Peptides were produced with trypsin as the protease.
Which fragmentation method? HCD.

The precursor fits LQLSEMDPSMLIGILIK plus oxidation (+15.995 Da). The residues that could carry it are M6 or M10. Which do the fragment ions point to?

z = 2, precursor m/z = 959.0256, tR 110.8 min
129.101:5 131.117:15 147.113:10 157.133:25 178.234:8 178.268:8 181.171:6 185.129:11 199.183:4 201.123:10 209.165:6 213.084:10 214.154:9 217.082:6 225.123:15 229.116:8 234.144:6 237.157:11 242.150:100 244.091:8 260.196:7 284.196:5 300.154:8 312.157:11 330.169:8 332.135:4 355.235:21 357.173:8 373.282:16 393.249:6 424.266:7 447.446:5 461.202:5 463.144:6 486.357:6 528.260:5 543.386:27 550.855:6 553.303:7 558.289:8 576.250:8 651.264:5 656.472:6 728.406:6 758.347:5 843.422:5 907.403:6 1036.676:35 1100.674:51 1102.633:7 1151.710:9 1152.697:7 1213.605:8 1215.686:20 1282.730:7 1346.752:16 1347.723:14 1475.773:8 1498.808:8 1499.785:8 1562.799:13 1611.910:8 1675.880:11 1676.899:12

The modified site is M10, giving LQLSEMDPSM[+15.9949]LIGILIK. Agreement with y(10) at 1100.674 and y(11) at 1215.686 is found for M10 but not for M6.

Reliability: 0.99
Annotated peaks:
b(2): 242.150
y(10): 1100.674
y(10)-CH4SO: 1036.676
y(5): 543.386
b(3): 355.235
y(11): 1215.686
y(3): 373.282
y(12): 1346.752
b(2)-NH3: 225.123
y(14): 1562.799
y(15): 1675.880
y(1): 147.113
LS internal: 201.123
a(2): 214.154
y(13): 1475.773
y(15)-CH4SO: 1611.910
y(14)-CH4SO: 1498.808
y(2): 260.196
b(5)-H2O: 553.303
SE internal: 217.082
y(6): 656.472
y(4): 486.357
y(1)-H2O: 129.101
LIG internal: 284.196